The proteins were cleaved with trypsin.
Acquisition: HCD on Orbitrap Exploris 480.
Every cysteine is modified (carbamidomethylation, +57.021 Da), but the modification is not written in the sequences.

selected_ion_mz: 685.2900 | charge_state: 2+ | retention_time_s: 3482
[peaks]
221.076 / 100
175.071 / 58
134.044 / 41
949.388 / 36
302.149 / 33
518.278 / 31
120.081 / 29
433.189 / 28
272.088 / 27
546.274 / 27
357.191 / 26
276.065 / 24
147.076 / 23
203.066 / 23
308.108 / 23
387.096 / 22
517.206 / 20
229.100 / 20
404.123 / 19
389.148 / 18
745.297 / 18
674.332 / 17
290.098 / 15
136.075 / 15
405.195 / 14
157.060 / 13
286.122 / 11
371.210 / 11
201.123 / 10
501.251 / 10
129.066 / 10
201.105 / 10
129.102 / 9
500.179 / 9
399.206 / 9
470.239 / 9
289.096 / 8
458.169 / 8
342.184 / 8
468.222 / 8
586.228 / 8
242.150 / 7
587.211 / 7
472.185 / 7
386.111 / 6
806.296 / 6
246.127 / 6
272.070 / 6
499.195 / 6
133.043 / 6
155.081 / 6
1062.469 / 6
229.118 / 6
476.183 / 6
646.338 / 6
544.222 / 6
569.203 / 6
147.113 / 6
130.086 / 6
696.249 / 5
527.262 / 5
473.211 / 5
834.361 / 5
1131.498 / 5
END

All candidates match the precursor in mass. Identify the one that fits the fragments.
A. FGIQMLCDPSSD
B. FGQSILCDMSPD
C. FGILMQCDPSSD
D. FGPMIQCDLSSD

Chosen: D (FGPMIQCDLSSD). The b and y ions that match come to 4 for A, 1 for B, 4 for C and 11 for D.

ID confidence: secure, 99%
Fragment ions: [(120.08, "immonium F"), (133.04, "immonium C(cam)"), (134.04, "y1"), (147.08, "internal SS-CO"), (155.08, "internal GP"), (157.06, "internal SS-H2O"), (175.07, "internal SS"), (201.11, "internal PM-CO"), (201.12, "internal LS"), (203.07, "y2-H2O"), (221.08, "y2"), (229.10, "internal PM"), (229.12, "internal DL"), (242.15, "internal IQ"), (276.07, "internal CD"), (286.12, "internal GPM"), (289.10, "internal QC"), (290.10, "y3-H2O"), (302.15, "b3"), (308.11, "y3"), (342.18, "internal PMI"), (389.15, "internal CDL"), (399.21, "internal GPMI"), (404.12, "internal QCD"), (405.20, "a4"), (433.19, "b4"), (470.24, "internal PMIQ"), (476.18, "internal CDLS"), (517.21, "internal IQCD"), (518.28, "a5"), (546.27, "b5"), (646.34, "a6"), (674.33, "b6"), (696.25, "y6"), (745.30, "internal PMIQCD"), (806.30, "y7-H2O"), (834.36, "b7"), (949.39, "b8"), (1062.47, "b9"), (1131.50, "b10-H2O")]